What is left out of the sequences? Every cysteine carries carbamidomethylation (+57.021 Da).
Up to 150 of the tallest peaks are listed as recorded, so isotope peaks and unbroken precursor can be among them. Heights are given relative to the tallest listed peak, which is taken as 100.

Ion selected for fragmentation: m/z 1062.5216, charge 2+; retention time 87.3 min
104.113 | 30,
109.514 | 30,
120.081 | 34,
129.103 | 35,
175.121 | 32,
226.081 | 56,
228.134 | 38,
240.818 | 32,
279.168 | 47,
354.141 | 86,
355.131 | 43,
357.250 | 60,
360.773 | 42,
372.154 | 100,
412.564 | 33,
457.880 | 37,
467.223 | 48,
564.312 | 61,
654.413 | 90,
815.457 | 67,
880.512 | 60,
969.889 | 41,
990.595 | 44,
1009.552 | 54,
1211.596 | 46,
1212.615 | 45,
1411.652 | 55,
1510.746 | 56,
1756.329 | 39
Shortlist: {"ENQIEVEASDEPEPVTPLK": 0.90}
Modified residues: none | Molecular formula: C91H146N22O36 | Monoisotopic mass: 2123.0270 Da | Error: +0.8 ppm | Matched intensity: 51% | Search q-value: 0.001 | Stretches of unproven order: E1-Q3, I4-E5, V6-A8, S9-D10, P12-E13, P14-T16, P17-K19
Identified fragments: 372.15 = b3+, 654.41 = y6+, 354.14 = b3-H2O+, 880.51 = y8+, 357.25 = y3+, 1510.75 = y14+, 226.08 = b2-H2O+, 1009.55 = y9+, 467.22 = b4-H2O+, 1211.60 = y11+, 355.13 = b3-NH3+, 129.10 = y1-H2O+

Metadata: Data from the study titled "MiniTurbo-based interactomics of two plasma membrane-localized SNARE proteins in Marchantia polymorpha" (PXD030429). The sample under study is from Marchantia polymorpha. Peptides were generated by digestion with trypsin. Tandem mass spectra were obtained on Q Exactive by means of HCD fragmentation.